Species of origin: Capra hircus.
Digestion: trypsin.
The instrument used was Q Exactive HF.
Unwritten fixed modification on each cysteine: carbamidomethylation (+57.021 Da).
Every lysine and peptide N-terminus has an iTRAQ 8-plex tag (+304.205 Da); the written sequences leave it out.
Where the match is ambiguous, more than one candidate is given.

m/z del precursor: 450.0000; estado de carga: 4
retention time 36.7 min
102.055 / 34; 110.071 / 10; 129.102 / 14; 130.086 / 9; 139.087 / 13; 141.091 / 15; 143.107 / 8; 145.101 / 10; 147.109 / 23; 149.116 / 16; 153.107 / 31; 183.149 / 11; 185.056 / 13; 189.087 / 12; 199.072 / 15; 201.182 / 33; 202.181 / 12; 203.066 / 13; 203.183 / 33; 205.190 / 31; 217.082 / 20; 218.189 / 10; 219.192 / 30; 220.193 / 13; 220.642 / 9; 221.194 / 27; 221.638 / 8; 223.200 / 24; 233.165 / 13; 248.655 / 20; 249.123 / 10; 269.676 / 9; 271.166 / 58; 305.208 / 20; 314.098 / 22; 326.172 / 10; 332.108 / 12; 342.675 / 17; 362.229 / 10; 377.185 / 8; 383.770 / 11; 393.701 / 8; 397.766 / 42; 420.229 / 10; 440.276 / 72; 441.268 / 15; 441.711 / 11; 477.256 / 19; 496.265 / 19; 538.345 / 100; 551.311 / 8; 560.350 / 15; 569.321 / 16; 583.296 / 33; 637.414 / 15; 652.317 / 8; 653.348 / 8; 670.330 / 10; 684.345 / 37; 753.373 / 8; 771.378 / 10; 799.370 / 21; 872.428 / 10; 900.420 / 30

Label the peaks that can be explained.
538.345: y2; 269.676: y2^2; 637.414: y3; 569.321: b2; 684.345: b3; 771.378: b4; 900.420: b5; 440.276: y5-18^2; 551.311: b2-18; 753.373: b4-18; 872.428: a5; 314.098: int. DSE-18; 332.108: int. DSE; 102.055: imm E; 305.208: intact tag

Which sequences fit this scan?
TYDSEFLVSK (confident)

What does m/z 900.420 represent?
m/z 900.420 corresponds to b5, i.e. the first 5 residues (TYDSE), charge 1+.

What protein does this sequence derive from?
Serpin domain-containing protein (A0A8C2R6N4), residues 291 to 300; it is shared, with other genes numbering 3.

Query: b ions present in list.
b2, b3, b4 and b5.

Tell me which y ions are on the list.
y2 and y3.